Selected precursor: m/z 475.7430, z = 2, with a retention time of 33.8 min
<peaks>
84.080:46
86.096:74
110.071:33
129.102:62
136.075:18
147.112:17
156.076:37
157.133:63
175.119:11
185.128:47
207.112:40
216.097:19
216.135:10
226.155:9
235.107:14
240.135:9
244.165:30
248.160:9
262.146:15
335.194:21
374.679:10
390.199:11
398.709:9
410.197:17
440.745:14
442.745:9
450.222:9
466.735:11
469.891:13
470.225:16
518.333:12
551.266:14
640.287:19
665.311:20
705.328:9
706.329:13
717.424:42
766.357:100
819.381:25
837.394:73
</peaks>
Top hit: IATNTDSTK
Confidence in the match: 0.99
Molecular formula: C38H67N11O17; Precursor mass error: -0.2 ppm; Explained intensity: 62%; Backbone bonds with an ion: 8 of 8; Precursor neutral mass: 949.471 Da
Ions assigned: 84.080 is K-17 immonium, 86.096 is L/I immonium, 129.102 is y(1)-18, 147.112 is y(1), 157.133 is a(2), 185.128 is b(2), 216.097 is TN internal, 248.160 is y(2), 335.194 is y(3), 374.679 is y(7)-18^2, 410.197 is y(8)-18^2, 450.222 is y(4), 466.735 is prec-18^2, 551.266 is y(5), 665.311 is y(6), 766.357 is y(7), 819.381 is y(8)-18, 837.394 is y(8)

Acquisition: Experimental condition: organism: Saccharomyces cerevisiae. Proteins were digested with trypsin. The fragmentation method was HCD.